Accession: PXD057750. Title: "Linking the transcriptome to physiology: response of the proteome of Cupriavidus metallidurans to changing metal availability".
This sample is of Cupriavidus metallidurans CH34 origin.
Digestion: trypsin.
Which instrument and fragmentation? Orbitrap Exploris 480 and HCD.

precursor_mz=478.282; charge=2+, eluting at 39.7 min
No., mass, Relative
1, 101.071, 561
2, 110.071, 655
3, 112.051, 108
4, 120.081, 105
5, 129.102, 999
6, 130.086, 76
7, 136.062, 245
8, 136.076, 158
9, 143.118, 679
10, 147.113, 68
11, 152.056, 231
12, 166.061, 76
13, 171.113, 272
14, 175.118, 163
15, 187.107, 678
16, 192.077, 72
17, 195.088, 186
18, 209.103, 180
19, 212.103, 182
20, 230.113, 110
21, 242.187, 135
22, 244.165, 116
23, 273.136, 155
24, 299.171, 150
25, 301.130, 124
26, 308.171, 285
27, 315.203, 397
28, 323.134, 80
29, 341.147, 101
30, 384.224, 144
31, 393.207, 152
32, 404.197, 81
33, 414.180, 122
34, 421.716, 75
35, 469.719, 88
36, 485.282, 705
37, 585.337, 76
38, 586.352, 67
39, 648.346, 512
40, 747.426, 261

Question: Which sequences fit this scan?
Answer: GLQASAIKPA
Match confidence: almost certain, 99%
Alternatives: none

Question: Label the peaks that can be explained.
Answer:
101.071 Imm-Q
143.118 a2
171.113 b2
187.107 y2
212.103 internal ASA-H2O
230.113 internal ASA
299.171 b3
315.203 y3
384.224 y8-H2O^2
586.352 y6

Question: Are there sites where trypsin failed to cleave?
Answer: Missed cleavages: none.

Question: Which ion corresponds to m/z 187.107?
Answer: m/z 187.107 = y2; the last 2 residues (PA), charge 1+.